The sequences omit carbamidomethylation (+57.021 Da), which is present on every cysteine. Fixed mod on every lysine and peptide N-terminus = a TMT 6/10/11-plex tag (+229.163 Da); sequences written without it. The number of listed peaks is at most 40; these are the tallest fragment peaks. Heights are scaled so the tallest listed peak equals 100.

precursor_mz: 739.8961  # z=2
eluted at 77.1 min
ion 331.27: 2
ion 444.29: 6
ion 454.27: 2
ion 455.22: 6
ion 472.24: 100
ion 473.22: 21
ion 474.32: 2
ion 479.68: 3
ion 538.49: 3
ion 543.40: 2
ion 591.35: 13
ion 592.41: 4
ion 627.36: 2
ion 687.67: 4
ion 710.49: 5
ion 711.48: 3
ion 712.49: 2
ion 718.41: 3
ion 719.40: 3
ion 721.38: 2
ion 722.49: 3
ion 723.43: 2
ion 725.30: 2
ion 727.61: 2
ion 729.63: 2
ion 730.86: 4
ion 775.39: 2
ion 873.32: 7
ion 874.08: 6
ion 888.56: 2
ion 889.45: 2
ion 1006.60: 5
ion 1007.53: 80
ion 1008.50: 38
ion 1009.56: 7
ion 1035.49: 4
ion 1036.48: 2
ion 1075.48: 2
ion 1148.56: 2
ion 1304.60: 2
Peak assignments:
m/z 472.24: y4
m/z 888.56: y8
m/z 1035.49: y9 +F
m/z 331.27: b1 +T
m/z 444.29: b2 +I
m/z 591.35: b3 +F
m/z 1007.53: b7
m/z 1304.60: b10 +PAE
m/z 454.27: y4-H2O
m/z 455.22: y4-NH3
m/z 627.36: y6-NH3
m/z 710.49: a4
m/z 730.86: p-H2O²⁺
m/z 473.22: y4+i
m/z 592.41: b3+i
m/z 1008.50: b7+i
m/z 1036.48: y9+i
Hits: {"TIFFPGDPAER": 0.99}
Calculated monoisotopic mass: 1477.7768 Da; Bonds covered: 5 of 10; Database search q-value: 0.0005; Source protein: Global nitrogen regulator (ntcA, P29283); Location: 32-42; Species: Synechococcus elongatus; Observed mass: 1477.778 Da

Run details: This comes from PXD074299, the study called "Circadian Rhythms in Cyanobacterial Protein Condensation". The sample was obtained from Synechococcus elongatus PCC 7942 = FACHB-805. Protein cleavage by trypsin. Precursors were fragmented using CID; instrument: Orbitrap Fusion Lumos. Fragment m/z values are accurate only to about 0.5.